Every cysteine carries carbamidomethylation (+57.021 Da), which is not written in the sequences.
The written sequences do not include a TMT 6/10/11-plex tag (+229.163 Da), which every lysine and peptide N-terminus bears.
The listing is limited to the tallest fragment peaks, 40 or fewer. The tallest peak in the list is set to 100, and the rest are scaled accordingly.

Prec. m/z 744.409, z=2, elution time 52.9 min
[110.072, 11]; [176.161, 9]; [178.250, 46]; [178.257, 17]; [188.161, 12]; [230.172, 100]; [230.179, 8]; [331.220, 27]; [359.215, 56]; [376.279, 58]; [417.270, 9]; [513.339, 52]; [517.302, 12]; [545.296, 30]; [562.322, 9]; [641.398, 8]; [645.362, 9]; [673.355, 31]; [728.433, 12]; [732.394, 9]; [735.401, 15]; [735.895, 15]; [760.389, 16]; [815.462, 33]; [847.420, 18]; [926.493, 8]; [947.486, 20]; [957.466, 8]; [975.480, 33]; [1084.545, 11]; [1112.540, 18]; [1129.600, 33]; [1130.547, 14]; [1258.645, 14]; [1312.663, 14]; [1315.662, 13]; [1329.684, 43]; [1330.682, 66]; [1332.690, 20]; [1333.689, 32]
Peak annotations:
110.072 → immonium H
230.172 → intact tag
331.220 → a1
359.215 → b1
376.279 → y1
513.339 → y2
517.302 → a2
545.296 → b2
641.398 → y3
645.362 → a3
673.355 → b3
728.433 → y4
732.394 → a4
735.401 → precursor-H2O²⁺
735.895 → precursor-NH3²⁺
760.389 → b4
815.462 → y5
847.420 → b5
926.493 → y6-NH3
947.486 → a6
957.466 → b6-H2O
975.480 → b6
1084.545 → a7
1112.540 → b7
1129.600 → y7
Peptide call: EWQSSQHK (very strong, 99%)
Elemental formula: C60[13C]8H104N16[15N]2O19
Monoisotopic mass: 1486.7934 Da
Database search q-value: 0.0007
Taxon: Desulfitobacterium hafniense

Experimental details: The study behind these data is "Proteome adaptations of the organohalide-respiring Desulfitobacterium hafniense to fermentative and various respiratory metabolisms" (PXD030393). The sample was obtained from Desulfitobacterium hafniense DCB-2. Recorded for this sample: strain: DCB-2; material: cells; extract: OFF-Gel peptide fraction; fraction: 10. The proteins had been digested by trypsin. MS/MS on Orbitrap Fusion Lumos, fragmentation by HCD.